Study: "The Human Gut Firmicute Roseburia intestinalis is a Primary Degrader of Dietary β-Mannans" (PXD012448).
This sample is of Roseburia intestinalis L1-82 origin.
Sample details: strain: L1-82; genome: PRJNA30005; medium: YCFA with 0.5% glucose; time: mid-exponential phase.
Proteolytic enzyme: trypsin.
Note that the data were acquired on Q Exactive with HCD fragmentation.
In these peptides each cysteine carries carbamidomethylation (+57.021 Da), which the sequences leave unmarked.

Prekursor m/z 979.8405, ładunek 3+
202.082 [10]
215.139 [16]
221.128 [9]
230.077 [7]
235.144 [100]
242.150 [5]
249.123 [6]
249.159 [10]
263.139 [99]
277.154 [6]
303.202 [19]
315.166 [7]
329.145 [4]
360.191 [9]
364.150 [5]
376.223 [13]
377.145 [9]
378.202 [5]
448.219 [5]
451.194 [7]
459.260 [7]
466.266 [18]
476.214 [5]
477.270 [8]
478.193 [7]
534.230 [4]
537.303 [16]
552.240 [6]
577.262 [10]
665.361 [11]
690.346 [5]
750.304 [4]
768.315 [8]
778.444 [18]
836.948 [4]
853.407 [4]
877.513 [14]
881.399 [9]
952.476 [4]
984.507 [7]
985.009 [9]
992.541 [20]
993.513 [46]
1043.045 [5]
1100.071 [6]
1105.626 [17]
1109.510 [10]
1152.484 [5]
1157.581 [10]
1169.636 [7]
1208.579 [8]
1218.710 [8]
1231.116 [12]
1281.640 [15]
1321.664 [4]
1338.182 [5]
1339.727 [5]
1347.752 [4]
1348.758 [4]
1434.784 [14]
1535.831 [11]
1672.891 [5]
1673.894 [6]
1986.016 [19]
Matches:
1. VYLTFDNVPSEHTSEILDVLQAYGVK (confidence 99%)
Elemental formula: C134H205N31O43
Intensity explained: 88%
Bonds covered: 20 of 25
Organism: Roseburia intestinalis
Observed mass: 2936.500 Da
Stretches of unproven order: V1-Y2, P9-E11, G24-K26
Peak annotations: int(DN-CO) 202.082; int(LT) 215.139; int(TF-CO) 221.128; int(DN) 230.077; a2+ 235.144; int(LQ) 242.150; int(TF) 249.123; int(YL-CO) 249.159; b2+ 263.139; int(YL) 277.154; y3+ 303.202; int(DNV) 329.145; int(YLT-H2O) 360.191; int(TFD) 364.150; b3+ 376.223; int(FDN) 377.145; int(YLT) 378.202; int(PSEH) 451.194; b4-H2O+ 459.260; y4+ 466.266; int(FDNV) 476.214; b4+ 477.270; int(TFDN) 478.193; y5+ 537.303; int(PSEHT) 552.240; y6+ 665.361; y7+ 778.444; y15++ 836.948; b7+ 853.407; y8+ 877.513; b8+ 952.476; y18-H2O++ 984.507; y18-H2O++ isotope 985.009; y9+ 992.541; y18++ 993.513; y19++ 1043.045; y20++ 1100.071; y10+ 1105.626; y21++ 1157.581; y11+ 1218.710; y22++ 1231.116; y23++ 1281.640; y24++ 1338.182; y12+ 1347.752; y12+ isotope 1348.758; y13+ 1434.784; y14+ 1535.831; y15+ 1672.891; y15+ isotope 1673.894; y18+ 1986.016